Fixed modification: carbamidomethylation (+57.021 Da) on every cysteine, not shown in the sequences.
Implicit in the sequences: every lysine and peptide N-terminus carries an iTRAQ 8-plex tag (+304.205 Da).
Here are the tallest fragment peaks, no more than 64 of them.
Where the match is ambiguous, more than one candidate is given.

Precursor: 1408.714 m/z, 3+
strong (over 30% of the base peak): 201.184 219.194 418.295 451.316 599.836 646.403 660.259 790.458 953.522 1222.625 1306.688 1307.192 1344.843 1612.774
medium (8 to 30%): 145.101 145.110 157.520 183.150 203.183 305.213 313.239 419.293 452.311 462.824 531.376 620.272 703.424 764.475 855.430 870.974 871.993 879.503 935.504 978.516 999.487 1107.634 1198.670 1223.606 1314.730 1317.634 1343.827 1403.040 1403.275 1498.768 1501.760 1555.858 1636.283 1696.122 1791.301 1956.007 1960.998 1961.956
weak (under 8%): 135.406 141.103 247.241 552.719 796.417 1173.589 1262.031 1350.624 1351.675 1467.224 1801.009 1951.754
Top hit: LLDGSYPGDAGFDPLFLADSQ[Deamidated]ALLEDYRDAEIK [more likely than not]
Observed mass: 4223.120 Da
Peaks accounted for: tag ion 305.213, b1 418.295, y1 451.316, b2 531.376, y7^2 599.836, b3 646.403, b4 703.424, y4 764.475, b5 790.458, y5 879.503, b6-18 935.504, b6 953.522, y14^2 978.516, y7 1198.670, b9 1222.625, y20^2 1306.688, y20^2 isotope 1307.192, prec-17^3 1403.040, y24^2 1501.760, b13 1612.774, y14 1956.007

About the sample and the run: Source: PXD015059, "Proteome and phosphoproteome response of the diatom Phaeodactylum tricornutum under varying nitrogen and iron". Sample organism: Phaeodactylum tricornutum. Recorded for this sample: material: cells. Protease used: trypsin. The mass spectrometer used for acquisition was LTQ Orbitrap Velos.